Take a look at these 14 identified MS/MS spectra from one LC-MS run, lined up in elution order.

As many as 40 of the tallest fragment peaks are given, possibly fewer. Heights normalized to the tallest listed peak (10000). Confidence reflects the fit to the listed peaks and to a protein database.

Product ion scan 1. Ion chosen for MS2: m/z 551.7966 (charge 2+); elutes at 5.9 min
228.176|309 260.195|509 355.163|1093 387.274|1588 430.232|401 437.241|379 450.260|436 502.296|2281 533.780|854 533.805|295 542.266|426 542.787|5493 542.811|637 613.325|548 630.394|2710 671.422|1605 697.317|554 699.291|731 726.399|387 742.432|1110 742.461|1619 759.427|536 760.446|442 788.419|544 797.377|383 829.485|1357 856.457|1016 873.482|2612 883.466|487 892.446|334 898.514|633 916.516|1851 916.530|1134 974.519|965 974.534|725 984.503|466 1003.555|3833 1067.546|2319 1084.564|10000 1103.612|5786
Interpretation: QTNEKDVLR 99%
Fragment matches: 387.274: y3, 437.241: y7^2, 502.296: y4, 542.787: precursor-H2O^2, 630.394: y5, 699.291: b6-NH3, 759.427: y6, 797.377: b7-H2O, 856.457: y7-NH3, 873.482: y7, 974.534: y8

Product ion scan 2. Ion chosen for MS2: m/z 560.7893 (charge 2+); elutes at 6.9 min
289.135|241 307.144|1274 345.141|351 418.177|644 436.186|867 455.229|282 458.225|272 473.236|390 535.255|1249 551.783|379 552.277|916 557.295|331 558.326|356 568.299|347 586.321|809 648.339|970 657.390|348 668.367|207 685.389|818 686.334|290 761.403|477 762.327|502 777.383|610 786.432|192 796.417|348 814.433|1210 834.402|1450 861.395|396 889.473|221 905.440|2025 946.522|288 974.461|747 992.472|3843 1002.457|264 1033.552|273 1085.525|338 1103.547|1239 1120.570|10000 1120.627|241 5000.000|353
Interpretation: KSAGEIVEC(cam)K 99%
Fragment matches: 289.135: y2-H2O, 307.144: y2, 345.141: internal-SAGE, 418.177: y3-H2O, 436.186: y3, 455.229: b5-H2O, 473.236: b5, 535.255: y4, 551.783: precursor-H2O^2, 552.277: precursor-NH3^2, 558.326: a6, 586.321: b6, 648.339: y5, 657.390: a7, 668.367: b7-NH3, 685.389: b7, 777.383: y6, 786.432: a8, 796.417: b8-H2O, 814.433: b8, 834.402: y7, 905.440: y8, 974.461: b9, 992.472: y9, 1120.570: precursor

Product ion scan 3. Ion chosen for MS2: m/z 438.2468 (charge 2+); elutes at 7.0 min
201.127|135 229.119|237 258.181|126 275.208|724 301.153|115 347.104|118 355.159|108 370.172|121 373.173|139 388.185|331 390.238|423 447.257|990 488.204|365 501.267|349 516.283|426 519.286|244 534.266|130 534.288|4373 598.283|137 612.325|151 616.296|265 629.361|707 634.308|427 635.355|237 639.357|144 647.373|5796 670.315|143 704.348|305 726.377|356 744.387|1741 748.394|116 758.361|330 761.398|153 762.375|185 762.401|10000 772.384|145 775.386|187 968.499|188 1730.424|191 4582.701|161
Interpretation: LDLSGDKK 90%; else LDISGDKK 10%
The I/L forms fit the peaks equally well.
Fragment matches, assuming the first: 201.127: a2, 229.119: b2, 258.181: y2-NH3, 275.208: y2, 301.153: internal-GDK, 373.173: internal-DLSG, 388.185: internal-SGDK, 390.238: y3, 447.257: y4, 516.283: y5-H2O, 534.288: y5, 629.361: y6-H2O, 647.373: y6, 744.387: y7-H2O, 762.401: y7

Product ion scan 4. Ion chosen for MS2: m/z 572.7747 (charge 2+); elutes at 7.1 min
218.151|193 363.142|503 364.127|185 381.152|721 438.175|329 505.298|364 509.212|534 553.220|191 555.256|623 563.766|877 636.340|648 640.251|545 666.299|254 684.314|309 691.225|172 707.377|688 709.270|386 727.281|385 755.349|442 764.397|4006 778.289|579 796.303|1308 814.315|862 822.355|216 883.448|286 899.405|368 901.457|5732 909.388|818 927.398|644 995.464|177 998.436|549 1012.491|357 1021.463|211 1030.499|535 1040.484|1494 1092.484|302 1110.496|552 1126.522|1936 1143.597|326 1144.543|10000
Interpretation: NEHGAMSTVAK 99%
Fragment matches: 218.151: y2, 363.142: b3-H2O, 364.127: b3-NH3, 381.152: b3, 438.175: b4, 505.298: y5, 509.212: b5, 563.766: precursor-H2O^2, 636.340: y6, 640.251: b6, 707.377: y7, 709.270: b7-H2O, 727.281: b7, 764.397: y8, 883.448: y9-H2O, 899.405: a9, 901.457: y9, 909.388: b9-H2O, 927.398: b9, 998.436: b10, 1012.491: y10-H2O, 1030.499: y10, 1144.543: precursor

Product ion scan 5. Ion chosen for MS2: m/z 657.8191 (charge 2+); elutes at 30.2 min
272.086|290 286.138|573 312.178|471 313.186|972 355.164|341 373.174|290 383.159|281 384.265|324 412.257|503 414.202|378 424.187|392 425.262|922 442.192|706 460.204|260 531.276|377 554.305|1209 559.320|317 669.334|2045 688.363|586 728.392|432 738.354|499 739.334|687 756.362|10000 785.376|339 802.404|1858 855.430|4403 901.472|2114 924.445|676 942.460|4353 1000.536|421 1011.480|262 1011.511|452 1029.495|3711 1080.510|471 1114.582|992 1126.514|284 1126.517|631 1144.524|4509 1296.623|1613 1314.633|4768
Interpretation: GLDSSVSDEIHR 99%
Fragment matches: 286.138: b3, 312.178: y2, 355.164: b4-H2O, 373.174: b4, 425.262: y3, 442.192: b5-H2O, 460.204: b5, 554.305: y4, 669.334: y5, 738.354: y6-H2O, 739.334: y6-NH3, 756.362: y6, 855.430: y7, 924.445: y8-H2O, 942.460: y8, 1011.480: y9-H2O, 1029.495: y9, 1126.514: y10-H2O, 1144.524: y10, 1314.633: precursor

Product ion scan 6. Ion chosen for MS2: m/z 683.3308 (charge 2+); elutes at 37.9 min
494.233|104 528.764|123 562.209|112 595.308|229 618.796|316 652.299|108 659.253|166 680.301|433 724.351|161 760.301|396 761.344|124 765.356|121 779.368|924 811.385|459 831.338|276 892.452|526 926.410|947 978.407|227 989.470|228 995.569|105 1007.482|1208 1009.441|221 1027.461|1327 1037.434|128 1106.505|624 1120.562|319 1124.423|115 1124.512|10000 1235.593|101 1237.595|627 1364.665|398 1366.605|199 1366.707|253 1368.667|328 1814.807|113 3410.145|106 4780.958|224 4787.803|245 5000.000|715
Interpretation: GAIPTDSEETAFK 99%
Fragment matches: 595.308: y5, 659.253: internal-PTDSEE, 724.351: y6, 811.385: y7, 926.410: y8, 1009.441: y9-H2O, 1027.461: y9, 1106.505: y10-H2O, 1124.512: y10, 1237.595: y11

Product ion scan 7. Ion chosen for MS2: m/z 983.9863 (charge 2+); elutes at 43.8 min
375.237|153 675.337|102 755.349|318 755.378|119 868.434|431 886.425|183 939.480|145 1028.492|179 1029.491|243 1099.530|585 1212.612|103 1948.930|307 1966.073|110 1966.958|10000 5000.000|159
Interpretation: SGLSC(cam)LHIAAAMGHADTVR 90%
Fragment matches: 375.237: y3, 675.337: y13^2, 755.349: b7, 755.378: y7, 868.434: b8, 886.425: y8, 939.480: b9, 1028.492: y10, 1099.530: y11, 1212.612: y12, 1966.958: precursor

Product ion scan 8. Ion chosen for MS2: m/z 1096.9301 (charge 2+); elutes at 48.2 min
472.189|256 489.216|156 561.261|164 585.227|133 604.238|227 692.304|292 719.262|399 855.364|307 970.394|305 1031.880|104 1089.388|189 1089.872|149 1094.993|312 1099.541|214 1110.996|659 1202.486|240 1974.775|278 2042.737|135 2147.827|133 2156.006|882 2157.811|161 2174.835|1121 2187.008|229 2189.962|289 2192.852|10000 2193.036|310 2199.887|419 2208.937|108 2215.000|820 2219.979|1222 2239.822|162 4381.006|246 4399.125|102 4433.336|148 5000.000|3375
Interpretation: SMGNVDDGNTTMDYMEQER 90%
Fragment matches: 472.189: b5-NH3, 489.216: b5, 561.261: y4, 604.238: b6, 692.304: y5, 719.262: b7, 855.364: y6, 970.394: y7, 1202.486: y9, 1974.775: y17, 2192.852: precursor

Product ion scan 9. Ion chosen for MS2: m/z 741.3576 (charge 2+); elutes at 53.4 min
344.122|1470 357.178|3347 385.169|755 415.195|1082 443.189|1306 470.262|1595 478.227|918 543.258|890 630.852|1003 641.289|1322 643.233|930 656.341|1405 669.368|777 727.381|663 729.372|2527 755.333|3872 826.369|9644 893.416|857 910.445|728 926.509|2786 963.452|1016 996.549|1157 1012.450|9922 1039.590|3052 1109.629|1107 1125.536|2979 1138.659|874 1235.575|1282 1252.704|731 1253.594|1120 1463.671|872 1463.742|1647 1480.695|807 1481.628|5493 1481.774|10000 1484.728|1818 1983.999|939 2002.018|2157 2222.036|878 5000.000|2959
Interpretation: IDQLWANYTDSR 99%
Fragment matches: 357.178: b3, 470.262: b4, 478.227: y4, 543.258: internal-DQLW, 641.289: y5, 656.341: b5, 727.381: b6, 755.333: y6, 826.369: y7, 1012.450: y8, 1125.536: y9, 1235.575: y10-H2O, 1253.594: y10

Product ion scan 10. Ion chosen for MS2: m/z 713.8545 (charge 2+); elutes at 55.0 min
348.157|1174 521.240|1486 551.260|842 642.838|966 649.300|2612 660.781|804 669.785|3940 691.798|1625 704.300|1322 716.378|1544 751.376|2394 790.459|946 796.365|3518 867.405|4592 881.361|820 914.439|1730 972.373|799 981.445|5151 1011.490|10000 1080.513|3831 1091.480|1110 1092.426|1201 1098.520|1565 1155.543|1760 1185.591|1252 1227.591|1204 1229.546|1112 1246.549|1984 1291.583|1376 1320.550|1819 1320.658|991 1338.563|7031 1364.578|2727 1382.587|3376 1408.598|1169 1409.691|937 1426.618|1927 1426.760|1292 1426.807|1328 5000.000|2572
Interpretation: GTLGSPYSIDNFR 99%
Fragment matches: 348.157: internal-SPY, 551.260: y4, 751.376: y6, 914.439: y7, 1011.490: y8, 1080.513: y9-H2O, 1098.520: y9, 1155.543: y10

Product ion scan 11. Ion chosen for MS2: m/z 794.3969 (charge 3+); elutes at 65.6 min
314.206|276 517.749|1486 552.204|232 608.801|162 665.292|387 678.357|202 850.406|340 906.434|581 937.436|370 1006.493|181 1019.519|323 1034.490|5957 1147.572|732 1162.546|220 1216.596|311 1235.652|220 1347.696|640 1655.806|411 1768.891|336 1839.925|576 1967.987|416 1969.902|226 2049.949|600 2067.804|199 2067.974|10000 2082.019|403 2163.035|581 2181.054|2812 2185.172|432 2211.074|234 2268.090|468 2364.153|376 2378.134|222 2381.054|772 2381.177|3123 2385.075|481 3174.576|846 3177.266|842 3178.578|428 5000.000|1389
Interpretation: SILPSDDHLQIQPSGDFEQVR 90%
Fragment matches: 314.206: b3, 517.749: y9^2, 552.204: internal-PSDDH, 665.292: internal-PSDDHL, 678.357: y5, 850.406: y7, 937.436: y8, 1034.490: y9, 1147.572: y20^2, 1162.546: y10, 1347.696: b12, 2049.949: y18-H2O, 2067.974: y18, 2163.035: y19-H2O, 2181.054: y19, 2381.177: precursor

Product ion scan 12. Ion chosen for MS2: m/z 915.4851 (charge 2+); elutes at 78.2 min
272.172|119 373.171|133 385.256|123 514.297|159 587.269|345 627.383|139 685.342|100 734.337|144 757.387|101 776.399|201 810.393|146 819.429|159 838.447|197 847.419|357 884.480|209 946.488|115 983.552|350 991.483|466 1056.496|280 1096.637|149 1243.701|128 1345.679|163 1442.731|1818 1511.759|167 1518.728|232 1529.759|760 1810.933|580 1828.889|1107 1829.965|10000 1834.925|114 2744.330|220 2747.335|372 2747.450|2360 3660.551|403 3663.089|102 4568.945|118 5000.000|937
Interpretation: KEDVDFIVQELELPR 90%
Fragment matches: 272.172: y2, 373.171: b3, 385.256: y3, 514.297: y4, 587.269: b5, 627.383: y5, 734.337: b6, 819.429: b14-H2O^2, 847.419: b7, 884.480: y7, 946.488: b8, 983.552: y8, 1096.637: y9, 1243.701: y10, 1829.965: precursor

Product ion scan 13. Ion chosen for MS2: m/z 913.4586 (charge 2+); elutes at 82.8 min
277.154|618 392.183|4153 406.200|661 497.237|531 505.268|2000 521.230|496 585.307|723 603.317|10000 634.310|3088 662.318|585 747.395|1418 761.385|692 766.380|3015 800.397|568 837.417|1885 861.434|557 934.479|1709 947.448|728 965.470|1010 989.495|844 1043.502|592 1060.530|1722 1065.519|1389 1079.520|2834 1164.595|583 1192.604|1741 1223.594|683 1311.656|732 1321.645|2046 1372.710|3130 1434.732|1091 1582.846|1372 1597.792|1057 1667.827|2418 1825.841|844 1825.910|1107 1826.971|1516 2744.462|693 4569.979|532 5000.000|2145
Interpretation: SAPSTAFVMPSVNFWGK 90%
Fragment matches: 497.237: b6-H2O, 603.317: internal-PSTAFV, 662.318: b7, 761.385: b8, 934.479: y8, 1065.519: y9, 1164.595: y10, 1311.656: y11, 1667.827: y15

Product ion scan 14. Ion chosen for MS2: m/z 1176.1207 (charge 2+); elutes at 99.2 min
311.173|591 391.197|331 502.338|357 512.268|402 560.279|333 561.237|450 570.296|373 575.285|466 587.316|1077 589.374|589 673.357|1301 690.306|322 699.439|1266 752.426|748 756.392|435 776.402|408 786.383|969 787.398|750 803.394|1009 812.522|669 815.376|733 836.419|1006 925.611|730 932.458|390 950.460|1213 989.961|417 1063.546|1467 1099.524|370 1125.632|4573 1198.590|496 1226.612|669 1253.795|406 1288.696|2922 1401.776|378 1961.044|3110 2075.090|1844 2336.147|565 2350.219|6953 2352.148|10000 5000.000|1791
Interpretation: VYNPVTEFLYPYLYTITVR 90%
Fragment matches: 311.173: internal-NPV, 752.426: y6, 803.394: b7, 932.458: b8-H2O, 950.460: b8, 1063.546: b9, 1125.632: y9, 1226.612: b10, 1288.696: y10, 1401.776: y11

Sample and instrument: The sample under study is from Adineta vaga. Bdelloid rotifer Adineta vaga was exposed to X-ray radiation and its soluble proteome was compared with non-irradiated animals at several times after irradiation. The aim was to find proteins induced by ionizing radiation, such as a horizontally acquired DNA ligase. The digesting enzyme was trypsin. Instrument | timsTOF Pro.